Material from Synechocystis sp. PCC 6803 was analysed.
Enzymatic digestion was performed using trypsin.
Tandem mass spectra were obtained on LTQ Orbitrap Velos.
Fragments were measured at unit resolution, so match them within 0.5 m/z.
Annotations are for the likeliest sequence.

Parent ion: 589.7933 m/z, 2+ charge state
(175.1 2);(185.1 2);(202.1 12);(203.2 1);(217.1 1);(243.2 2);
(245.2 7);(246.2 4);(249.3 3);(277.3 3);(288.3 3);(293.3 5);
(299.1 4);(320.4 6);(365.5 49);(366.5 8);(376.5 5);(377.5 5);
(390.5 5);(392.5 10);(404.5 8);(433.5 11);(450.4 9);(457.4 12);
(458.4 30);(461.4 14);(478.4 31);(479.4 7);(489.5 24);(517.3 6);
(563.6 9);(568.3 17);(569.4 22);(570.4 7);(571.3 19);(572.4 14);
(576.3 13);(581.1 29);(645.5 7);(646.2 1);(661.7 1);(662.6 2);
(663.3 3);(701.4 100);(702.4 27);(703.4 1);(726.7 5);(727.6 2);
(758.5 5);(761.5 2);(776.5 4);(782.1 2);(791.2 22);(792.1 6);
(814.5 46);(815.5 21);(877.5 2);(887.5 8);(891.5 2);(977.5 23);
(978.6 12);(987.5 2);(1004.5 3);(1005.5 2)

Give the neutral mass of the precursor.
1177.572 Da; that is (m/z − 1.00728) times 2.

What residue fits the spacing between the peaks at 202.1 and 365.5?
The peaks are 163.4 apart, matching tyrosine (Y) with residue mass 163.1.

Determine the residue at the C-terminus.
Arginine (R).

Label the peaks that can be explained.
701.4 is y6; 365.5 is b3; 814.5 is y7; 478.4 is b4; 581.1 is parent-H2O++; 702.4 is y6 13C; 489.5 is y4 or y8++; 977.5 is y8; 569.4 is y5-NH3; 815.5 is y7 13C; 568.3 is y5-H2O; 461.4 is b4-NH3; 576.3 is b5-NH3; 978.6 is y8 13C; 202.1 is b2; 450.4 is a4; 366.5 is b3 13C; 479.4 is b4 13C; 570.4 is y5-NH3 13C; 288.3 is y2; 1004.5 is b9; 175.1 is y1; 1005.5 is b9 13C; 185.1 is b2-NH3; 891.5 is b8

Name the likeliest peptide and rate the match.
SNYLDPSNIR
Certainty: confident, 99%

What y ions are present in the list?
y1, y2, y6, y7 and y8.